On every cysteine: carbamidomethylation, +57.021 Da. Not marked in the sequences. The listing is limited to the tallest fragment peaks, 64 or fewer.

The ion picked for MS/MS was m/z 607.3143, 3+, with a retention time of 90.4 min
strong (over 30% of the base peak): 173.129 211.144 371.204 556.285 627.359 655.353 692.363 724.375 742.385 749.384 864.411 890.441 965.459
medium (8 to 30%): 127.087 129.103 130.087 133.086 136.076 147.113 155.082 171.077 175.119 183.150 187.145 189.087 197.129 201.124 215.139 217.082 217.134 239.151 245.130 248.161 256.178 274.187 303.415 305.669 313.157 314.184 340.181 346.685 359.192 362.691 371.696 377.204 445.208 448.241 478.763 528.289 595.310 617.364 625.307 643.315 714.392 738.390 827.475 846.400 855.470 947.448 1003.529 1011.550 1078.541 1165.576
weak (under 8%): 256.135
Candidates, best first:
1. VRN[Deamidated]GQVSITDGPFAETK [firm, 98%]
PTMs: deamidation on N3
Theoretical neutral mass: 1818.9112 Da
Mass error: +5.4 ppm
Matched intensity: 78%
Bonds covered: 14 of 16
Source protein: YCII-related domain-containing protein (NITINOP_1533, A0A0S4KPZ8)
Precursor neutral mass: 1818.921 Da
Order not fixed by the main ion series: V1-R2, G4-Q5
Identified fragments:
m/z 147.113: y1
m/z 248.161: y2
m/z 377.204: y3
m/z 448.241: y4
m/z 595.310: y5
m/z 692.363: y6
m/z 346.685: y6++
m/z 749.384: y7
m/z 864.411: y8
m/z 965.459: y9
m/z 1078.541: y10
m/z 1165.576: y11
m/z 256.178: b2
m/z 371.204: b3
m/z 556.285: b5
m/z 655.353: b6
m/z 742.385: b7
m/z 371.696: b7++
m/z 855.470: b8
m/z 478.763: b9++
m/z 129.103: y1-H2O
m/z 130.087: y1-NH3
m/z 359.192: y3-H2O
m/z 846.400: y8-H2O
m/z 947.448: y9-H2O
m/z 239.151: b2-NH3
m/z 724.375: b7-H2O
m/z 362.691: b7-H2O++
m/z 528.289: a5
m/z 627.359: a6
m/z 714.392: a7
m/z 827.475: a8
m/z 127.087: internal GP-CO
m/z 155.082: internal GP
m/z 173.129: internal SI-CO
m/z 187.145: internal IT-CO
m/z 189.087: internal TD-CO
m/z 197.129: internal IT-H2O
m/z 201.124: internal SI
m/z 215.139: internal IT
m/z 217.082: internal TD
m/z 217.134: internal PF-CO
m/z 245.130: internal PF
m/z 445.208: internal PFAE

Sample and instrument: Organism of origin: Candidatus Nitrospira inopinata. Digestion protease: trypsin. Instrument: Q Exactive HF; fragmentation: HCD.